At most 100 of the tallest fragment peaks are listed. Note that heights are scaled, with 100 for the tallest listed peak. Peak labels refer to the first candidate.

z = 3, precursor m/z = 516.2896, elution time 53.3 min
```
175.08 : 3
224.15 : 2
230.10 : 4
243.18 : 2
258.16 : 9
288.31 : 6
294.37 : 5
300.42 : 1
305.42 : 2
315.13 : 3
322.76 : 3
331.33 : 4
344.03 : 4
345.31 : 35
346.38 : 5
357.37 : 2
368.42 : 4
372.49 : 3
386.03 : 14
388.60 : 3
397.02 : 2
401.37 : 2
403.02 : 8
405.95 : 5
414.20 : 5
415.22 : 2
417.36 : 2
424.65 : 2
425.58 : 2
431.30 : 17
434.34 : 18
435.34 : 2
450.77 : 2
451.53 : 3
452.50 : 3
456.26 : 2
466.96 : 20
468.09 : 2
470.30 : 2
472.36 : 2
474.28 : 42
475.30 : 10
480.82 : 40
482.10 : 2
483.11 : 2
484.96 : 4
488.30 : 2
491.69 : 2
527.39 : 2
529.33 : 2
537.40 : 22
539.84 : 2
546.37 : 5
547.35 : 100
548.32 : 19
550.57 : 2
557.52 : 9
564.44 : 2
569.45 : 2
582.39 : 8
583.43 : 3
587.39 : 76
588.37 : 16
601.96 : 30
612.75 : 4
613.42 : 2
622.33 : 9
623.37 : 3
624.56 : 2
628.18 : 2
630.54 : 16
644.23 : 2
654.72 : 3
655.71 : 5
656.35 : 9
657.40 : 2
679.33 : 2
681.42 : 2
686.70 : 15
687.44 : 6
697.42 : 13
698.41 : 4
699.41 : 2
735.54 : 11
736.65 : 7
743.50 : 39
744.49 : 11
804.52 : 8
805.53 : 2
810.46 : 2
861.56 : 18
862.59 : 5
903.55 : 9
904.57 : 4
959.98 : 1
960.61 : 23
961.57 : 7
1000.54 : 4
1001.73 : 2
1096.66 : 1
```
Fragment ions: {"y2": 288.31, "y3": 345.31, "y4": 474.28, "y5": 587.39, "y5^2": 294.37, "y6^2": 344.03, "y7": 743.50, "y7^2": 372.49, "y8": 903.55, "y9": 1000.54, "y10^2": 557.52, "b1": 434.34, "b2": 547.35, "b4": 804.52, "b4^2": 403.02, "b5": 861.56, "b5^2": 431.30, "b6": 960.61, "b6^2": 480.82, "b7^2": 537.40, "b8^2": 601.96, "b9^2": 630.54, "b1+i": 435.34, "y4+i": 475.30, "b2+i": 548.32, "y5+i": 588.37, "y7+i": 744.49, "b4+i": 805.53, "b5+i": 862.59, "y8+i": 904.57, "b6+i": 961.57, "y9+i": 1001.73}
Candidate: (+304.21)-ELPC(+57.02)GVLEGLR [0.99]
Mods: an iTRAQ 8-plex tag on the N-terminus and carbamidomethylation on C4 | Monoisotopic mass: 1545.8492 Da | Bond coverage: 9 of 10 | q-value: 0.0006 | Precursor neutral mass: 1545.847 Da | Residues whose order the peaks leave open: L10-R11

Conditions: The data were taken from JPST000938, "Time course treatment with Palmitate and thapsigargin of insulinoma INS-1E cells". The sample was prepared from Rattus rattus. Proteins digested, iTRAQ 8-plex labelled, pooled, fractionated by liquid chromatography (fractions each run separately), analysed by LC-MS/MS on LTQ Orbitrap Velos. Sample conditions: material: INS-1E insulinoma cells; strain: INS-1E. The peptides result from digestion with trypsin. Instrument and fragmentation method: LTQ Orbitrap Velos, CID. MS2 resolution: low (0.5 m/z tolerance).